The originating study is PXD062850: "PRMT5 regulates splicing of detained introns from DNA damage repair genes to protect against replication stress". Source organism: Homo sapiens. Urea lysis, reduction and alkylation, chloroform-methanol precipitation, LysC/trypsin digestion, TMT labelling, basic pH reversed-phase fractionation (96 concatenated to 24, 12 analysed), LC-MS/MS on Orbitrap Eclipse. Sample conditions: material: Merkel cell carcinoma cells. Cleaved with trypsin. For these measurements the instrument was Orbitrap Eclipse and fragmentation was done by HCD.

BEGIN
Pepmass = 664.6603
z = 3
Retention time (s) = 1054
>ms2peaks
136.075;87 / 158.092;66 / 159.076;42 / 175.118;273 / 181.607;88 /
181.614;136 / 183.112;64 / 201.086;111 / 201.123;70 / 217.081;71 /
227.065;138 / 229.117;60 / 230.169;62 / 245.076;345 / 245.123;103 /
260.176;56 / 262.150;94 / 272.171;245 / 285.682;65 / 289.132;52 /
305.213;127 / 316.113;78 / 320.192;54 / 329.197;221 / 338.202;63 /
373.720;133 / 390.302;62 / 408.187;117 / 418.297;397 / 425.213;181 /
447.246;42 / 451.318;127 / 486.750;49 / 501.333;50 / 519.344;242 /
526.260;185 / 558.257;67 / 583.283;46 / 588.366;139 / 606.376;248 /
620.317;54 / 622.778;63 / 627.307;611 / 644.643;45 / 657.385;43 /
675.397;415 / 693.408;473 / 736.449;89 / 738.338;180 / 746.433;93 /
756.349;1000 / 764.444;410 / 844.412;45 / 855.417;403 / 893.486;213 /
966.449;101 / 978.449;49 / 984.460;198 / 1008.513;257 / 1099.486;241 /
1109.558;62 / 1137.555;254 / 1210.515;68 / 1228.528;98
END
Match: (+304.21)-LTSSAEDEVETTYSR, high
Elemental formula: C77[13C]7H135N19[15N]2O34
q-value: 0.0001
Protein's organism: Homo sapiens
Stretches of unproven order: none
What each peak is:
mz,ion
175.12,y1+
262.15,y2+
425.21,y3+
526.26,y4+
627.31,y5+
756.35,y6+
855.42,y7+
984.46,y8+
1099.49,y9+
1228.53,y10+
418.30,b1+
519.34,b2+
606.38,b3+
693.41,b4+
764.44,b5+
893.49,b6+
1008.51,b7+
1137.56,b8+
158.09,y1-NH3+
245.12,y2-NH3+
408.19,y3-NH3+
738.34,y6-H2O+
966.45,y8-H2O+
1210.52,y10-H2O+
501.33,b2-H2O+
588.37,b3-H2O+
675.40,b4-H2O+
746.43,b5-H2O+
390.30,a1+
736.45,a5+
1109.56,a8+
159.08,int. SA
201.09,int. AE
201.12,int. EV-CO
217.08,int. ED-CO
227.07,int. ED-H2O
229.12,int. EV
245.08,int. ED
316.11,int. AED
136.08,immonium Y
305.21,whole tag